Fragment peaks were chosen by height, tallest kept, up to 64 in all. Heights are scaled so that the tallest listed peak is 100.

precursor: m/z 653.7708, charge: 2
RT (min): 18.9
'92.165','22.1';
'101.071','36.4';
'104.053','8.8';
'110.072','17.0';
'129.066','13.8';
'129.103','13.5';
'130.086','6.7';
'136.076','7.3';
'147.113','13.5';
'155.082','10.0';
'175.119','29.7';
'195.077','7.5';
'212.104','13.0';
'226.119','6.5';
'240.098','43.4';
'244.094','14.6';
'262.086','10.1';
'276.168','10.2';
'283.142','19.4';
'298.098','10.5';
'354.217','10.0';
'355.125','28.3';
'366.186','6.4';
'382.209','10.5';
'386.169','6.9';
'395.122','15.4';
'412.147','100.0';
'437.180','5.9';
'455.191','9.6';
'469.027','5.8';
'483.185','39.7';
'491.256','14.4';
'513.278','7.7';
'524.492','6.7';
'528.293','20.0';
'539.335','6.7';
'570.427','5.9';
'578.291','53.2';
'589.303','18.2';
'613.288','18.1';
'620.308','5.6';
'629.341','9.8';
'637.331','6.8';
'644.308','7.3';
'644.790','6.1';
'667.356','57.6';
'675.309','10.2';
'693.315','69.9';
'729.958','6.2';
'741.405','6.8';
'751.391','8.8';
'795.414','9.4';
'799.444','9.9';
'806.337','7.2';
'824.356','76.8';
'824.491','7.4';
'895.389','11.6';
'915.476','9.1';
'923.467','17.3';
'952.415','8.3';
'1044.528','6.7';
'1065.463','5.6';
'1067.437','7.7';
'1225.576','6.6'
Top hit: [Gln->pyro-Glu]-QQDGAMDSSQTR 99%
Modifications: cyclisation to pyroglutamate on the N-terminus
Chemical formula: C49H79N17O23S
Precursor mass error: +1.2 ppm
Intensity explained: 58%
Cleavages seen: 9 of 11
Measured neutral mass: 1305.527 Da
Residues whose order the peaks leave open: Q1-Q2, S9-Q10
Ion assignments: b4 = 412.147; y7 = 824.356; y6 = 693.315; y5 = 578.291; b2 = 240.098; b5 = 483.185; imm. Q = 101.071; y1 = 175.119; b3 = 355.125; b4-NH3 = 395.122; int QD = 244.094; y4 = 491.256; int GA = 129.066; a2 = 212.104; y8 = 895.389; y6-H2O = 675.309; y2 = 276.168; a5 = 455.191; imm. M = 104.053; y9 = 952.415; y10 = 1067.437; y7-H2O = 806.337
Another precursor seems to contribute: GPQVQQPPPSNR (2+), giving b2 = 155.082; b3 = 283.142; b4 = 382.209; y6 = 667.356; y7 = 795.414; y8 = 923.467

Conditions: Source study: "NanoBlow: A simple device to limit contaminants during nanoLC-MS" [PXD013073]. Sample organism: Mus musculus. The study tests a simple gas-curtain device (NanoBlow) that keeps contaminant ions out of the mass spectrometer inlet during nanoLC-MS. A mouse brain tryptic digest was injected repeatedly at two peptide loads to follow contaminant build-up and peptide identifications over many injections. The sample: material: brain tryptic digest; dose: 100 ng peptide injected. Proteins were proteolysed with trypsin. Note that the data were acquired on Q Exactive with HCD fragmentation.